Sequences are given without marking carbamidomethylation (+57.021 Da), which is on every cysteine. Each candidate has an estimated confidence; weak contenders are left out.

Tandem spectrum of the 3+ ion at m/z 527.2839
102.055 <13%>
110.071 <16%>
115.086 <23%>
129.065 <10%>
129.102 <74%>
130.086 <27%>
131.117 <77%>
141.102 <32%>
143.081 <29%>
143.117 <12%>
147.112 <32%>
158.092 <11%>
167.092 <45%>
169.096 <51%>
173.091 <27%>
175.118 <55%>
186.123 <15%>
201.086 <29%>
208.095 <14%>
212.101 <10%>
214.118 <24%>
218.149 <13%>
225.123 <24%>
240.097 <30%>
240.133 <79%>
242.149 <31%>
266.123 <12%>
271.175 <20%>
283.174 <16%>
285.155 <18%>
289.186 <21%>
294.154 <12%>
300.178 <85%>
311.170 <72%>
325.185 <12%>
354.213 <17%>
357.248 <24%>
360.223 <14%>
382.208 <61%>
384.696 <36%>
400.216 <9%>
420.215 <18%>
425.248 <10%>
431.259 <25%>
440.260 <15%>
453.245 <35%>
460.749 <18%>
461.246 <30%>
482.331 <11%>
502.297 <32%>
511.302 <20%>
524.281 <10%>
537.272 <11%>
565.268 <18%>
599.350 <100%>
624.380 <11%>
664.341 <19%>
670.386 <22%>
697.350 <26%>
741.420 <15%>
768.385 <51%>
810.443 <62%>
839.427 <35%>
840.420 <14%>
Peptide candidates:
1) AEEKPAAAAAAPAAAAAK - 99%
Mods: none
Elemental formula: C68H114N20O23
Error: -4.2 ppm
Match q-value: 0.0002
Neutral mass: 1578.830 Da
Order not shown by the fragments: A1-E2, E3-A7
Peak labels: y1 at 147.112 | y2 at 218.149 | y3 at 289.186 | y4 at 360.223 | y5 at 431.259 | y6 at 502.297 | y7 at 599.350 | y7^2+ at 300.178 | y8 at 670.386 | y9 at 741.420 | b2 at 201.086 | b7 at 697.350 | b8 at 768.385 | b8^2+ at 384.696 | b9 at 839.427 | b9^2+ at 420.215 | y1-18 at 129.102 | y1-17 at 130.086 | y3-18 at 271.175 | a2 at 173.091 | internal AAA at 214.118 | internal PAA at 240.133 | internal AAAA at 285.155 | internal PAAA at 311.170 | internal PAAAA at 382.208 | internal PAAAAA at 453.245 | imm E at 102.055

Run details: Proteolytic enzyme: trypsin. MS/MS on Q Exactive HF, fragmentation by HCD.